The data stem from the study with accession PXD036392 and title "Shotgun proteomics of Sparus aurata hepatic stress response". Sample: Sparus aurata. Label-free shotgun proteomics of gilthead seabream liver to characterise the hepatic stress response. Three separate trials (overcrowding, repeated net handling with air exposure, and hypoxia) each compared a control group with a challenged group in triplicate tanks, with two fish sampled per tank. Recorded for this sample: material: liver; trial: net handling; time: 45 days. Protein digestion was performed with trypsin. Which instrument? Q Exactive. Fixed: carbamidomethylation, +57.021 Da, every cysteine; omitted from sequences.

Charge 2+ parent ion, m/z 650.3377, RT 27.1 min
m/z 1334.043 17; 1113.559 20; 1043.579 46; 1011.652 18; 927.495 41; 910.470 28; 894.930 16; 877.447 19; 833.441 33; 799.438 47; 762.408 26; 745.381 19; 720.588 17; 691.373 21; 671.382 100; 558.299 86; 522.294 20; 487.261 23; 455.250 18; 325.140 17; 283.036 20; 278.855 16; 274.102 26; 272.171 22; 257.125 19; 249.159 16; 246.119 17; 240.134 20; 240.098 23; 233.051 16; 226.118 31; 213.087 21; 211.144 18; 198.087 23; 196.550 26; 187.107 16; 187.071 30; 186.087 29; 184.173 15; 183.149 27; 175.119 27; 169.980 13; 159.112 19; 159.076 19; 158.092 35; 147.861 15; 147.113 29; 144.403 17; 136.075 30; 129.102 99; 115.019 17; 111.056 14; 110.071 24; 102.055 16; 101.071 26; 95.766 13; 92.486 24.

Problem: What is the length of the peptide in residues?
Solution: Residues: 12.

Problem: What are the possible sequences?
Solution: VSGEQQLANTPR
Confidence in the match: very high

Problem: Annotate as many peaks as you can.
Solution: [(101.071, "imm(Q)"), (102.055, "imm(E)"), (158.092, "y1-NH3"), (159.112, "a2"), (175.119, "y1"), (187.107, "b2"), (226.118, "b3-H2O"), (272.171, "y2"), (274.102, "internal SGE"), (455.250, "y8-H2O++"), (487.261, "y4"), (558.299, "y5"), (671.382, "y6"), (799.438, "y7"), (910.470, "y8-NH3"), (927.495, "y8"), (1113.559, "y10")]
Further peaks fit a co-eluting peptide: KEPIAAASSSALR, 2+, precursor 650.86. Ions: y7 691.373, y8 762.408, y9 833.441, y11 1043.579